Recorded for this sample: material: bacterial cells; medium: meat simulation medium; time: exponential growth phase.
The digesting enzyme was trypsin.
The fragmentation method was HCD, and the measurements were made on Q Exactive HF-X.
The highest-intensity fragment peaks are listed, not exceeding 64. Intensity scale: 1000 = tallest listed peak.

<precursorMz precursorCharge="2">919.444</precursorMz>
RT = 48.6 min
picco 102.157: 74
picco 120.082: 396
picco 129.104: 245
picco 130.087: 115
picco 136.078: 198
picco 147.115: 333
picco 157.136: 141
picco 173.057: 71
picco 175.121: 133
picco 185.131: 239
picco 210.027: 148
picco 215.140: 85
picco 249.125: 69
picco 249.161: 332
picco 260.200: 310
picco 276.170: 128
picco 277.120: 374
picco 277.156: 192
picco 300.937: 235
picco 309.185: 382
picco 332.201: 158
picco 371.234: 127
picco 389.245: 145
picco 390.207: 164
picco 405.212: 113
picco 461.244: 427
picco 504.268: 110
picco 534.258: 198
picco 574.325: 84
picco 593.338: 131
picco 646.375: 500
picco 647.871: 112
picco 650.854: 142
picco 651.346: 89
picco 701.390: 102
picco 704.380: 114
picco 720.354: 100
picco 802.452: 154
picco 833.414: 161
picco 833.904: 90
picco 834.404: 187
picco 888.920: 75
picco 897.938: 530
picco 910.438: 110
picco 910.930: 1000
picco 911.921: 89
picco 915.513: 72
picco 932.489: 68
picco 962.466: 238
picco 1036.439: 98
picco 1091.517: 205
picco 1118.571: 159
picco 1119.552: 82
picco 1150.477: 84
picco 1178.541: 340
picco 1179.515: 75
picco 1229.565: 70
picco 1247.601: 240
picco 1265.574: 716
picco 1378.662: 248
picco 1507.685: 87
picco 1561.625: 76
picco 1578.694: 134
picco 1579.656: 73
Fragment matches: 147.115 [y1], 260.200 [y2], 389.245 [y3], 504.268 [y4], 802.452 [y7], 915.513 [y8], 593.338 [y10²⁺], 650.854 [y11²⁺], 833.414 [y14²⁺], 173.057 [b1], 1036.439 [b8], 1150.477 [b9], 1578.694 [b13], 129.104 [y1-H2O], 130.087 [y1-NH3], 371.234 [y3-H2O], 1561.625 [b13-NH3], 910.438 [precursor-H2O²⁺], 910.930 [precursor-NH3²⁺], 136.078 [Imm-Y]
Sequence: (carb)-EYSDDRNINLADELK, probable
Modifications: carbamylation on the N-terminus
Chemical formula: C76H120N22O31
Calculated mass: 1836.8490 Da
Bonds covered: 10 of 14
Species: Leuconostoc gelidum
Residues whose order the peaks leave open: Y2-D4, R6-N7, L10-A11